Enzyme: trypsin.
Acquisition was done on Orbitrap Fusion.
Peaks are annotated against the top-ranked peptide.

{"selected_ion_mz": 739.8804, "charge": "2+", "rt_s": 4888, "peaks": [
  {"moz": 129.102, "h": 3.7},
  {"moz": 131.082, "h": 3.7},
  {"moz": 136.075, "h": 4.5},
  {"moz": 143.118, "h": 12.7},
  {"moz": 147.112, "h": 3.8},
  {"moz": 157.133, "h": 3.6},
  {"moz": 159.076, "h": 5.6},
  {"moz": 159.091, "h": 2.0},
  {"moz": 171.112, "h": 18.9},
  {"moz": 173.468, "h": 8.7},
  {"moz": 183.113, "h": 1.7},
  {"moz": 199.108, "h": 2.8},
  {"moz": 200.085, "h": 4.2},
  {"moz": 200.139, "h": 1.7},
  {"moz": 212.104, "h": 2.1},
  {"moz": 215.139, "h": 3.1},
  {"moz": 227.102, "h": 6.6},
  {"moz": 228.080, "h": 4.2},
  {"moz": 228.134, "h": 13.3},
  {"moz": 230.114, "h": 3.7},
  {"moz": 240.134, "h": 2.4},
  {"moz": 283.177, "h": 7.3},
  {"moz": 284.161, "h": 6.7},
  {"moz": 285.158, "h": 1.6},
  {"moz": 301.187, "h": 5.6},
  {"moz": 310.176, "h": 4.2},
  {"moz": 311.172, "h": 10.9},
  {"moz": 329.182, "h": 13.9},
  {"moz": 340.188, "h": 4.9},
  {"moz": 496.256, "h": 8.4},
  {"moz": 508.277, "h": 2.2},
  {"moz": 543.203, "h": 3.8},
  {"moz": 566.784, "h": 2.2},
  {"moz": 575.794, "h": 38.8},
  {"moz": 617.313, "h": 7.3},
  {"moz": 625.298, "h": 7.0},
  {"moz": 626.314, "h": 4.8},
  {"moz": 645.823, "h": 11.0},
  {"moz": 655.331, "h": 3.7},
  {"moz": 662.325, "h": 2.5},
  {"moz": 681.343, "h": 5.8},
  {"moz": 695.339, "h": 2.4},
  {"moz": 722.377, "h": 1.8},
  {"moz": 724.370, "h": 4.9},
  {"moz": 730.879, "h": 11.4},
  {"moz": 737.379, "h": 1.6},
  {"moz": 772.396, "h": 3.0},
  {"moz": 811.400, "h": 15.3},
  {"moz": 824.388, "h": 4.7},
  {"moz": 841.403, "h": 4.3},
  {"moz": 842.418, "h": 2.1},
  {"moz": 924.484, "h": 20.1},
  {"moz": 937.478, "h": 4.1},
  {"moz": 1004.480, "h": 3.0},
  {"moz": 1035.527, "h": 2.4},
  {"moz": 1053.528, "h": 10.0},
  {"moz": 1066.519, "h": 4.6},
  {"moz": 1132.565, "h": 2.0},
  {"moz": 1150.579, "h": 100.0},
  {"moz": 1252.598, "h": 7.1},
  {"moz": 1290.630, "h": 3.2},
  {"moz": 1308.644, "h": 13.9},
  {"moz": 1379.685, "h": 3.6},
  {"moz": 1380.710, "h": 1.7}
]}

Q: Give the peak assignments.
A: 147.112 = y1 +K, 310.176 = y2 +Y, 496.256 = y3 +W, 625.298 = y4 +E, 724.370 = y5 +V, 811.400 = y6 +S, 924.484 = y7 +L, 1053.528 = y8 +E, 1150.579 = y9 +P, 575.794 = y9²⁺, 626.314 = y10²⁺ +T, 1308.644 = y11 +G, 1379.685 = y12 +A, 171.112 = b2 +VA, 228.134 = b3 +G, 329.182 = b4 +T, 129.102 = y1-H2O, 1132.565 = y9-H2O, 566.784 = y9-H2O²⁺, 617.313 = y10-H2O²⁺, 1290.630 = y11-H2O, 645.823 = y11-H2O²⁺, 681.343 = y12-H2O²⁺, 311.172 = b4-H2O, 737.379 = b8-H2O, 143.118 = a2, 200.139 = a3, 301.187 = a4, 730.879 = precursor-H2O²⁺, 131.082 = int. GT-CO, 159.076 = int. GT, 199.108 = int. TP, 212.104 = int. AGT-H2O, 227.102 = int. PE, 230.114 = int. AGT, 340.188 = int. PEL, 655.331 = int. PELSVE, 136.075 = Y immonium, 159.091 = W immonium

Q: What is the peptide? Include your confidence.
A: VAGTPELSVEWYK [0.99]